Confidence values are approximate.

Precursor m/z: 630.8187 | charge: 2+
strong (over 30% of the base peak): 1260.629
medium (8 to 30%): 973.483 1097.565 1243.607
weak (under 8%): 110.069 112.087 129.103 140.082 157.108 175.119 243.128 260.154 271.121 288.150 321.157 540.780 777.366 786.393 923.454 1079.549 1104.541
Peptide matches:
1. RMPVSSQHRY, 99%
Formula: C53H85N19O15S | Precursor mass error: +2.8 ppm | Explained intensity: 72% | Bond coverage: 6 of 9 | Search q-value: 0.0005 | Neutral mass: 1259.623 Da
Peak annotations: 110.069 is imm(H) | 112.087 is imm(R-NH3) | 260.154 is a2 | 271.121 is b2-NH3 | 288.150 is b2 | 321.157 is y2-NH3 | 777.366 is y6 | 786.393 is b7 | 923.454 is b8 | 973.483 is y8 | 1079.549 is b9 | 1104.541 is y9 | 1260.629 is p

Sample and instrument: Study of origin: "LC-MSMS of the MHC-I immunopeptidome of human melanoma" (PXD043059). Material from Homo sapiens was analysed. Sample conditions: extract: MHC class I immunoprecipitated peptides. Digestion protocol: none (no protease). The peptides were measured on orbitrap.